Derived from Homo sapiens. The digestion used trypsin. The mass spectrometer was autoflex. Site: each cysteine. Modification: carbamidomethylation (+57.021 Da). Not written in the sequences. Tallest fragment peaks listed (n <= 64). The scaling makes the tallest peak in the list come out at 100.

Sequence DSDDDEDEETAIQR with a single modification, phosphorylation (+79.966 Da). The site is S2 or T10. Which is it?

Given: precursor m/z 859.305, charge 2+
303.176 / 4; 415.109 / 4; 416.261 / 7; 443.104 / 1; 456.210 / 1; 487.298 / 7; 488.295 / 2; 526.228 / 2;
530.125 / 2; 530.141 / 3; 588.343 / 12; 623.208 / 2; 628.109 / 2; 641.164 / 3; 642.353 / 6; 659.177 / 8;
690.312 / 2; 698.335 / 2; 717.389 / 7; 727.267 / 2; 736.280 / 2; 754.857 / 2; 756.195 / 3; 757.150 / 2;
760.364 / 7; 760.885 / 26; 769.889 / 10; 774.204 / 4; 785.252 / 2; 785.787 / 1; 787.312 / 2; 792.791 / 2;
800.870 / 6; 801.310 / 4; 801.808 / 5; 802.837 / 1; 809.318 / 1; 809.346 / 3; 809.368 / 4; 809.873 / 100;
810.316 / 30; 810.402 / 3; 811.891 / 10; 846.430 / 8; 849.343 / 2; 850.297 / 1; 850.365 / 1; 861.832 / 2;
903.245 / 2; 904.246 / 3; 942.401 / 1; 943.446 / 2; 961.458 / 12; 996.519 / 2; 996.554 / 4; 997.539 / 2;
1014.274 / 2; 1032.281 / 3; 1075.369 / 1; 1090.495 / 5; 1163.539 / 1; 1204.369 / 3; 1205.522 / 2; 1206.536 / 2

The site that agrees with y5 at 588.343, y7 at 846.430 and y8 at 961.458 is S2 and not T10. It sits on S2: DS(+79.97)DDDEDEETAIQR.

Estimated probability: 99%
Assignments: 303.18 = y2 | 415.11 = b4-H3PO4 | 416.26 = y3 | 487.30 = y4 | 530.14 = b5-H3PO4 | 588.34 = y5 | 628.11 = b5 | 659.18 = b6-H3PO4 | 717.39 = y6 | 757.15 = b6 | 774.20 = b7-H3PO4 | 792.79 = y13-H2O(2+) | 810.32 = parent-H3PO4(2+) | 846.43 = y7 | 850.30 = parent-H2O(2+) | 903.25 = b8-H3PO4 | 943.45 = y8-H2O | 961.46 = y8 | 1032.28 = b9-H3PO4 | 1090.50 = y9 | 1204.37 = b11-H3PO4 | 1205.52 = y10 | 1206.54 = y10 iso1